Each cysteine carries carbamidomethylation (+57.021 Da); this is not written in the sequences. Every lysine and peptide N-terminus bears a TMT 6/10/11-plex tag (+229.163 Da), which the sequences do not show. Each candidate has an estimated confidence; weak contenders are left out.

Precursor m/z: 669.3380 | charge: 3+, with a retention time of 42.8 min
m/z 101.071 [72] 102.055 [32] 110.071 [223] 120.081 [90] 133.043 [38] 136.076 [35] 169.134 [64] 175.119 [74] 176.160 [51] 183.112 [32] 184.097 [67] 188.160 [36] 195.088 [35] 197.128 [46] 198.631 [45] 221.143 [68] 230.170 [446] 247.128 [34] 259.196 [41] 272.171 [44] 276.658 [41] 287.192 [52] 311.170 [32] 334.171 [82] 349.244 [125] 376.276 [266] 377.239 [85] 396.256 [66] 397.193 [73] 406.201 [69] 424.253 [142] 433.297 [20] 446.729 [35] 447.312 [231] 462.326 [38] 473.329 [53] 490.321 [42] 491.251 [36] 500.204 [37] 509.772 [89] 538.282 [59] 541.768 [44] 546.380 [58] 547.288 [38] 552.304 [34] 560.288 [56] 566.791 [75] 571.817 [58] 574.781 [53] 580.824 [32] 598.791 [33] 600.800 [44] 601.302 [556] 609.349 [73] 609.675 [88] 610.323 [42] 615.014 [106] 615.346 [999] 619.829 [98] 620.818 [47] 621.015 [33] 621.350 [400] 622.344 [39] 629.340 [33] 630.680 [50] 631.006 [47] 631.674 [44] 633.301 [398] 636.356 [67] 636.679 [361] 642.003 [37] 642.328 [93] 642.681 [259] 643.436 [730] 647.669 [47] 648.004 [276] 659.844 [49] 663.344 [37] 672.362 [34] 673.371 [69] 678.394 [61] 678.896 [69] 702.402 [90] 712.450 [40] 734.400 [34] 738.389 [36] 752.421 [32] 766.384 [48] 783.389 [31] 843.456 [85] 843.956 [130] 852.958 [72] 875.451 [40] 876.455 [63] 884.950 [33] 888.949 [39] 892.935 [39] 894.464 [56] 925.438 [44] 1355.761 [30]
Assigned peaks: y1 +K (376.276); y2 +A (447.312); y3 +V (546.380); y4 +P (643.436); b1 +F (377.239); b2 +L (490.321); b6++ (541.768); b7++ +N (598.791); y5-H3PO4 (712.450); y8-H3PO4++ (571.817); b4-CH4SO (702.402); b8-H3PO4++ (633.301); a1 (349.244); a2 (462.326); parent-H3PO4+++ (636.679); parent-CH4SO+++ (648.004); E immonium (102.055); F immonium (120.081); C(cam) immonium (133.043); whole tag (230.170)
Peptide: FLM(+15.99)ECRNS(+79.97)PVAK, confident
PTMs: oxidation on M3 and phosphorylation on S8
Calculated mass: 2004.9932 Da
Precursor mass error: -0.5 ppm
Explained intensity: 35%
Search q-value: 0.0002
Precursor neutral mass: 2004.992 Da

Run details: Sampled organism(s): Mus musculus. Sample details: material: liver; extract: phosphopeptides (IMAC enrichment). Protein digestion was performed with trypsin. Instrument = Q Exactive Plus; fragmentation = HCD.